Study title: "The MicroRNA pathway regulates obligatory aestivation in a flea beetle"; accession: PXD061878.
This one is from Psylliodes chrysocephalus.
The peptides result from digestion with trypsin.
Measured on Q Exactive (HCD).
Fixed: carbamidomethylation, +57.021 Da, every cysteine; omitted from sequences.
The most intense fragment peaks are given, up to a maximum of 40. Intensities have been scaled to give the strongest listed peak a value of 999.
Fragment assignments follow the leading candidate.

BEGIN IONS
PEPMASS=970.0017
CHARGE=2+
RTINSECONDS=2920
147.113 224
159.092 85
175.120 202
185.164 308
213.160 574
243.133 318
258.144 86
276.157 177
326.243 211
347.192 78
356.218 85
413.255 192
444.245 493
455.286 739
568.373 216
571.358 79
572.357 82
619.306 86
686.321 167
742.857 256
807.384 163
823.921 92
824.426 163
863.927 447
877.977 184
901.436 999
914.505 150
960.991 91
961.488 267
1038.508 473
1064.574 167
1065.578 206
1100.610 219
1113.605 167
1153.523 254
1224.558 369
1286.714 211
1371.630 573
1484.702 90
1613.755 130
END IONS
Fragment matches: [(147.113, "y(1) +K"), (276.157, "y(2) +E"), (347.192, "y(3) +A"), (619.306, "y(7)"), (901.436, "y(10) +PGQ"), (1038.508, "y(11) +H"), (1153.523, "y(12) +D"), (1224.558, "y(13) +A"), (1371.630, "y(14) +F"), (686.321, "y(14)^2+"), (1484.702, "y(15) +I"), (742.857, "y(15)^2+"), (1613.755, "y(16) +E"), (807.384, "y(16)^2+"), (863.927, "y(17)^2+ +I"), (213.160, "b(2) +LV"), (326.243, "b(3) +I"), (455.286, "b(4) +E"), (568.373, "b(5) +I"), (258.144, "y(2)-H2O"), (823.921, "b(17)-NH3^2+"), (185.164, "a(2)"), (960.991, "precursor-H2O^2+"), (961.488, "precursor-NH3^2+"), (243.133, "IE internal"), (356.218, "IEI internal"), (824.426, "b(17)-NH3^2+ isotope")]
Top hit: LVIEIFADHPGQSGGAAEK
How sure: 99%
Modified residues: none; Chemical formula: C86H135N23O28; Calculated mass: 1937.9847 Da; Share of listed intensity explained: 76%; Cleavages seen: 12 of 18; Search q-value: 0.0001; Order taken from the database: L1-V2, P10-Q12, S13-A16